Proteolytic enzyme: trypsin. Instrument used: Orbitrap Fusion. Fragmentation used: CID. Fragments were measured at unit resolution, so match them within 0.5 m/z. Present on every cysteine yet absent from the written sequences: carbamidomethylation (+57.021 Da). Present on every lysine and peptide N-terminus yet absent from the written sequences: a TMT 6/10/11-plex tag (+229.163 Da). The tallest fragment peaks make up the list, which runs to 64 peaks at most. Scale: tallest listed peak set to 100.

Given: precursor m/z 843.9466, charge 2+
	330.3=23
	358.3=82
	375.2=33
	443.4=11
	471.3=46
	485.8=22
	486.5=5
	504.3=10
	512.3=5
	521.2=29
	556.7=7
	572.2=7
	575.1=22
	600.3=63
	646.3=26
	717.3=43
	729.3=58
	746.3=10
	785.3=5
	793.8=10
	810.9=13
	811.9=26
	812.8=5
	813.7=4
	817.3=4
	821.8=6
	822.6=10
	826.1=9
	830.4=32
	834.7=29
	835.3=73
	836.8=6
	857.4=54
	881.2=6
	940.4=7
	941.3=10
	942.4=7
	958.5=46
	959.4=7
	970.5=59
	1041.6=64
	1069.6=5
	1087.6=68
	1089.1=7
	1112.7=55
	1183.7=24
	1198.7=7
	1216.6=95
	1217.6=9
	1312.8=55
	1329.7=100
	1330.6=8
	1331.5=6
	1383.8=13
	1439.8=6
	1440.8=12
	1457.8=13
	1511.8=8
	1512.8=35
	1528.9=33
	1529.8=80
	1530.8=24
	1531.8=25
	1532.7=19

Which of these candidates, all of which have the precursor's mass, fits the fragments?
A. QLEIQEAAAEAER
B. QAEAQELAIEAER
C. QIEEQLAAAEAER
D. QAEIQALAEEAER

Best fit: C
Series b and y, matched ions: 18 for A, 8 for B, 22 for C and 9 for D.

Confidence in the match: very high
Labelled peaks: 330.3 [a1], 358.3 [b1], 375.2 [y3], 443.4 [a2], 471.3 [b2], 504.3 [y4], 575.1 [y5], 600.3 [b3], 646.3 [y6], 717.3 [y7], 729.3 [b4], 830.4 [y8], 835.3 [precursor-H2O^2], 857.4 [b5], 940.4 [y9-H2O], 958.5 [y9], 959.4 [y9+i], 970.5 [b6], 1041.6 [b7], 1069.6 [y10-H2O], 1087.6 [y10], 1112.7 [b8], 1183.7 [b9], 1198.7 [y11-H2O], 1216.6 [y11], 1217.6 [y11+i], 1329.7 [y12], 1330.6 [y12+i], 1383.8 [b11], 1512.8 [b12]